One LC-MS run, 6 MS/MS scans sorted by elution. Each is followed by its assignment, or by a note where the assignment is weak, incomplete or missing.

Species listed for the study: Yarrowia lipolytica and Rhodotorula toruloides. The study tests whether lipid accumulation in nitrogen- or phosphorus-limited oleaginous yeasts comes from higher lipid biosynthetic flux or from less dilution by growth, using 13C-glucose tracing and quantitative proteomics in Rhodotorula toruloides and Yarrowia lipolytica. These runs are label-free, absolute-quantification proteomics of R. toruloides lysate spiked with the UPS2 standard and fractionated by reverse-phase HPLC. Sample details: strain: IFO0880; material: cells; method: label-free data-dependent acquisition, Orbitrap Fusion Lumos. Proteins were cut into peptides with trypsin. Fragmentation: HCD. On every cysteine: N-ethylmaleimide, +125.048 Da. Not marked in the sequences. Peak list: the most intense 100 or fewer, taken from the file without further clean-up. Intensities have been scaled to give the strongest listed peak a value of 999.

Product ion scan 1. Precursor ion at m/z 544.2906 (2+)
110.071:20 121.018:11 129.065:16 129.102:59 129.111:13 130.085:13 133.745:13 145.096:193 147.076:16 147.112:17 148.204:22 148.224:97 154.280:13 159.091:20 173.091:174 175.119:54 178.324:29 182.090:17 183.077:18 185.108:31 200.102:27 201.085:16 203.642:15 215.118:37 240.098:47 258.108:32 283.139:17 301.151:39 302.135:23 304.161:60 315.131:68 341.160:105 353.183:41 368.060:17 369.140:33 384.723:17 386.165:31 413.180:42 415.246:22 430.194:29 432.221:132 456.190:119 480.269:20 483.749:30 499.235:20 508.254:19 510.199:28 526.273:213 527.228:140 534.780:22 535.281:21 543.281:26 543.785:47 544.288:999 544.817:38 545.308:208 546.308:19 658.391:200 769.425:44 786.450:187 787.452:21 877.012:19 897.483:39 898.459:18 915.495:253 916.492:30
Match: TAEQLLQER (confidence 0.99)
Modifications: none | Share of listed intensity explained: 57% | Stretches of unproven order: T1-A2
Matched peaks:
145.096,a2
173.091,b2
175.119,y1
240.098,int EQ-H2O
258.108,int EQ
302.135,b3
304.161,y2
384.723,y6-H2O²⁺
430.194,b4
432.221,y3
544.288,parent²⁺
658.391,y5
769.425,y6-NH3
786.450,y6
787.452,y6 isotope
897.483,y7-H2O
898.459,y7-NH3
915.495,y7
916.492,y7 isotope

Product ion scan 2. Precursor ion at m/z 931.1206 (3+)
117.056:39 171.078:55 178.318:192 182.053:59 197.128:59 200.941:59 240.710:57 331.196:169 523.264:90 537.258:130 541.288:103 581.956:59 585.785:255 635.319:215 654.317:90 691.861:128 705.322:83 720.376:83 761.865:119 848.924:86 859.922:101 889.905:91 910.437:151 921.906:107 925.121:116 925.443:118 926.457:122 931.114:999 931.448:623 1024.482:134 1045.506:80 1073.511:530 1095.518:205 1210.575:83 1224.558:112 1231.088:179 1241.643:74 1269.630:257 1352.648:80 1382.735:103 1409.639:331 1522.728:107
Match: AAGAGGRPGSSGFPVLGGAEANGAQGEHPSK (confidence 0.90)
Modifications: none | Share of listed intensity explained: 58% | Stretches of unproven order: A1-R7, P8-F13, G18-A19, G23-Q25, G26-H28, P29-K31
Matched peaks:
197.128,int PV
331.196,y3
537.258,b13²⁺
541.288,b7
585.785,b14²⁺
635.319,b15²⁺
654.317,y6
691.861,b16²⁺
705.322,y15²⁺
720.376,b17²⁺
761.865,y16²⁺
848.924,b20²⁺
859.922,y18²⁺
910.437,y9
925.121,parent-H2O³⁺
925.443,parent-NH3³⁺
1024.482,y10
1073.511,b13
1095.518,y11
1224.558,y12
1231.088,b28²⁺
1241.643,a15
1269.630,b15
1409.639,y15
1522.728,y16

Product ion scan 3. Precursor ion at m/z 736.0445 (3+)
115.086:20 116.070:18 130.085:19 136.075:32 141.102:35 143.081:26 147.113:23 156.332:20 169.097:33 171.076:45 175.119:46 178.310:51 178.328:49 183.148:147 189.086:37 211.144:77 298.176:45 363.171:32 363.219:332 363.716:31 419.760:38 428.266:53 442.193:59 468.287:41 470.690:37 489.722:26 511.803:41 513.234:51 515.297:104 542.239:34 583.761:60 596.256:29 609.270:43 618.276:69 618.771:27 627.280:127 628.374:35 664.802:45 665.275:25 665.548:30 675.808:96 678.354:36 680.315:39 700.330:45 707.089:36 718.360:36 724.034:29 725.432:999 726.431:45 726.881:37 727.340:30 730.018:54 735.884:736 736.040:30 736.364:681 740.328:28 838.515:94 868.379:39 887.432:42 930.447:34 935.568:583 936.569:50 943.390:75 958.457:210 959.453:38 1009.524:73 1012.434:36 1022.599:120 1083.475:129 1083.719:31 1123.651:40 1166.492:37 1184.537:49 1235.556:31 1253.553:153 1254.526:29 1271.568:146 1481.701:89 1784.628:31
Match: STSGAGAHAQSGATSPLPISPGVR (confidence 0.99)
Modifications: none | Share of listed intensity explained: 60% | Taxon: Rhodotorula toruloides | Stretches of unproven order: S1-T2, S3-A9, S11-G12, P21-V23
Matched peaks:
171.076,b2-H2O
175.119,y1
183.148,int PL-CO
189.086,b2
211.144,int PL
298.176,int SPL
363.219,y7²⁺
419.760,y8²⁺
428.266,y4
468.287,y9²⁺
511.803,y10²⁺
515.297,y5
542.239,b13²⁺
583.761,b14-H2O²⁺
627.280,b15-H2O²⁺
628.374,y6
675.808,b16-H2O²⁺
725.432,y7
726.431,y7 isotope
736.040,parent³⁺
740.328,b9
838.515,y8
868.379,b10
935.568,y9
936.569,y9 isotope
958.457,b22-NH3²⁺
1009.524,y22²⁺
1012.434,b12
1022.599,y10
1083.475,b13
1123.651,y11
1184.537,b14
1253.553,b15-H2O
1254.526,b15-NH3
1271.568,b15
1481.701,b17

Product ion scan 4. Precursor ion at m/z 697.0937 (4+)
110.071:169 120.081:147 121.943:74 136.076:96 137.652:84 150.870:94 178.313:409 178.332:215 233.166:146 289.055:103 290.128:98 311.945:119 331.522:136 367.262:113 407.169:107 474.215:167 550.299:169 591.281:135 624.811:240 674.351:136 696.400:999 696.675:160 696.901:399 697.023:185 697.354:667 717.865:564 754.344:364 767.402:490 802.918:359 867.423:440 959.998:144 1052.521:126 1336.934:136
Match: GFCHLAIGQEAVSVGMHHAIKPDDK (confidence 0.90)
Modifications: only the fixed ones | Share of listed intensity explained: 42% | Stretches of unproven order: G1-A6, G8-Q9, G15-K21, P22-K25
Matched peaks:
110.071,imm(H)
120.081,imm(F)
474.215,y4
591.281,b10²⁺
624.811,y11²⁺
674.351,y12²⁺
717.865,y13²⁺
754.344,b6
767.402,y14²⁺
802.918,y15²⁺
867.423,b7
1052.521,b9

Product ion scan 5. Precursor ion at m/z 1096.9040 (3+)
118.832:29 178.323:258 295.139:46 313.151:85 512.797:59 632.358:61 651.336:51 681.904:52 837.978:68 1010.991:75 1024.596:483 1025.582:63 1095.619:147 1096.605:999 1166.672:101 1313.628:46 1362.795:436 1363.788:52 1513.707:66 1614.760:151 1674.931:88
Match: AVEAKPEEAVASMAETPSQPVAAPPVVASVVEK (confidence 0.60)
Matched peaks:
295.139,int PSQ-H2O
313.151,int PSQ
512.797,y10²⁺
632.358,y6
681.904,y14²⁺
837.978,y17²⁺
1024.596,y10
1166.672,y12
1313.628,b13
1362.795,y14
1363.788,y14 isotope
1513.707,b15
1614.760,b16
1674.931,y17

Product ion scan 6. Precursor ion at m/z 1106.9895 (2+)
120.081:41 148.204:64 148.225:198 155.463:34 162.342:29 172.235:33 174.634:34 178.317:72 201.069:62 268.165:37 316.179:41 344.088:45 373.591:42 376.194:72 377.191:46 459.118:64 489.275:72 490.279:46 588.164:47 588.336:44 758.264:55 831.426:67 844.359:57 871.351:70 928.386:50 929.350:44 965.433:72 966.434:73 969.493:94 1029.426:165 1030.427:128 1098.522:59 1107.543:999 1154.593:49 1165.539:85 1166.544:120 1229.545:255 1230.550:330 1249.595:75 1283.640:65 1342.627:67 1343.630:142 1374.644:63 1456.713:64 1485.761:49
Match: GLCDDELISITNDNQM(ox)YK (confidence 0.90)
Modifications: oxidation on M16 | Share of listed intensity explained: 35% | Stretches of unproven order: G1-E6, S9-I10, N12-K18
Matched peaks:
459.118,int CDD
758.264,b6
871.351,b7
928.386,y7
965.433,y8-CH4SO
966.434,b8-H2O
1029.426,y8
1030.427,y8 isotope
1165.539,y10-CH4SO
1166.544,b10-H2O
1229.545,y10
1230.550,y10 isotope
1342.627,y11